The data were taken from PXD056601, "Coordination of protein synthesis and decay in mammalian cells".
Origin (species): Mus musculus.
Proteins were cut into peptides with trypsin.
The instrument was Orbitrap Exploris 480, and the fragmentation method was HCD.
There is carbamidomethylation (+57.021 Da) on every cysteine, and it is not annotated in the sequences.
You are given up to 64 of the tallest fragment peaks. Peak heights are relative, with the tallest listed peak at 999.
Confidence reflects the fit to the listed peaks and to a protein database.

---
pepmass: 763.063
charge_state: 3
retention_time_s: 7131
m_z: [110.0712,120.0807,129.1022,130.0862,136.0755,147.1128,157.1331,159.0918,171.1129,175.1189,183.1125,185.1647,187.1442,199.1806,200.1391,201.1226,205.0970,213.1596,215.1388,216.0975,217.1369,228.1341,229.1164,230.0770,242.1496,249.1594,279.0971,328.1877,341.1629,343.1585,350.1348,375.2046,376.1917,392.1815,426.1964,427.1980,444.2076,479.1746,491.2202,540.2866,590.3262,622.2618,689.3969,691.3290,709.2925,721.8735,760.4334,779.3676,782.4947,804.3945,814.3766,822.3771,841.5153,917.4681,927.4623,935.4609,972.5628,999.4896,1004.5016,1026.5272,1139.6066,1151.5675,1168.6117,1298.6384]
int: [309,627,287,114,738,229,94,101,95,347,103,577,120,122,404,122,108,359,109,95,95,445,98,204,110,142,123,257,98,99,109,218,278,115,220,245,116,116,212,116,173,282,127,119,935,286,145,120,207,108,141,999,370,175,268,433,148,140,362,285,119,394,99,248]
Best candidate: VDLVPGYTPPCSGALAVSAISGR
Match probability: 0.90
Modifications: only the fixed ones
Chemical formula: C100H163N27O32S
Calculated mass: 2286.1678 Da
Species: Mus musculus
Residues the ladder does not order: V1-L3, V4-T8, P9-L15, S18-G22
Explained peaks:
m/z 175.1189: y_1
m/z 590.3262: y_6
m/z 689.3969: y_7
m/z 760.4334: y_8
m/z 721.8735: y_15++
m/z 328.1877: b_3
m/z 136.0755: immonium Y